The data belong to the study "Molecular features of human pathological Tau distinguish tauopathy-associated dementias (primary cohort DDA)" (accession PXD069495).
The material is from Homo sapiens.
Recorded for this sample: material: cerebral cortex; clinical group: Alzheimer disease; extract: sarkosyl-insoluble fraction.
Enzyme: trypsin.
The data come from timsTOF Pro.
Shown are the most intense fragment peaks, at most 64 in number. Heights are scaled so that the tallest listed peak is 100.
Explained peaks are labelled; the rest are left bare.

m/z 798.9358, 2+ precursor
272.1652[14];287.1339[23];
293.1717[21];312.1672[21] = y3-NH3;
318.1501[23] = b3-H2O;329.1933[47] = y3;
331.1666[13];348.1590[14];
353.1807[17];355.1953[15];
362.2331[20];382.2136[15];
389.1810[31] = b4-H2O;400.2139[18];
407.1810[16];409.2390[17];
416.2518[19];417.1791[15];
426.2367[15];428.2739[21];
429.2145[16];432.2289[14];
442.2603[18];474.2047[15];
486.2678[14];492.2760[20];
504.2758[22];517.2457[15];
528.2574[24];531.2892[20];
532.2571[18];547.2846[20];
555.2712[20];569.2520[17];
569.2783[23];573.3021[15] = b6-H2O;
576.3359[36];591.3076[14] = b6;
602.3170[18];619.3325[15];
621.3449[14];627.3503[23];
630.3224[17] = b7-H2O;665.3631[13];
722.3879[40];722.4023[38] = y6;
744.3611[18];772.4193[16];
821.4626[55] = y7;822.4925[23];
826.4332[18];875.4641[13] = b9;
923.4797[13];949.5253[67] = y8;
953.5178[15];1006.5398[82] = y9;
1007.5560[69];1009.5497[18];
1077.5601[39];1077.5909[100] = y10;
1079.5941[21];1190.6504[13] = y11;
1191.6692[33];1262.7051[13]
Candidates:
1. FTSALAGQVFFVPGR, 99%
Calculated mass: 1595.8460 Da
Precursor mass error: +6.9 ppm
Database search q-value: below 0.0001
Neutral mass: 1595.857 Da